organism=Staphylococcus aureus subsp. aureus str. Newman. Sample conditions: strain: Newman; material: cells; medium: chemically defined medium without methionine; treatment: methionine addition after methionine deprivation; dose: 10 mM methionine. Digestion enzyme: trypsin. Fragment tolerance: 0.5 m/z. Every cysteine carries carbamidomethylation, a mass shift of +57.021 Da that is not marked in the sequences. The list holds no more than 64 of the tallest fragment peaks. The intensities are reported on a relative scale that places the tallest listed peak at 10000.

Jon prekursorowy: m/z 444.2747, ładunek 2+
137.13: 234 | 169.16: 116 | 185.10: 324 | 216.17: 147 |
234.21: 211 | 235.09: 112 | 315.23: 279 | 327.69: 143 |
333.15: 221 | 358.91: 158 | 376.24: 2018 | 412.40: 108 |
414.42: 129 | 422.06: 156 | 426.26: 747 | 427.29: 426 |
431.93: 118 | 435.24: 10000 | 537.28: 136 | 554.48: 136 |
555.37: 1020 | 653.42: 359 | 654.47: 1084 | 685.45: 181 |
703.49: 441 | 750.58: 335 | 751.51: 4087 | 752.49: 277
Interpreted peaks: 185.10 y1 +R[Label:13C(6)15N(4)]; 427.29 y3 +IE; 555.37 y4 +Q; 654.47 y5 +V; 751.51 y6 +P; 376.24 y6++; 234.21 b2 +K[Label:13C(6)15N(2)]P; 333.15 b3 +V; 703.49 b6 +QIE; 216.17 b2-H2O; 315.23 b3-H2O; 685.45 b6-H2O; 435.24 precursor-H2O++; 752.49 y6 M+1
Proposed peptide: K[Label:13C(6)15N(2)]PVQIER[Label:13C(6)15N(4)]
Reliability: very strong
Alternatives: none in contention
PTMs: a heavy SILAC label on K1 and a heavy SILAC label on R7; Elemental formula: C26[13C]12H68N6[15N]6O11; Calculated mass: 886.5355 Da; Cleavages seen: 5 of 6; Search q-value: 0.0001; Source protein: Glutathione peroxidase homolog BsaA (bsaA, P64290); Protein's organism: Staphylococcus aureus; Precursor neutral mass: 886.535 Da; Residues whose order the peaks leave open: I5-E6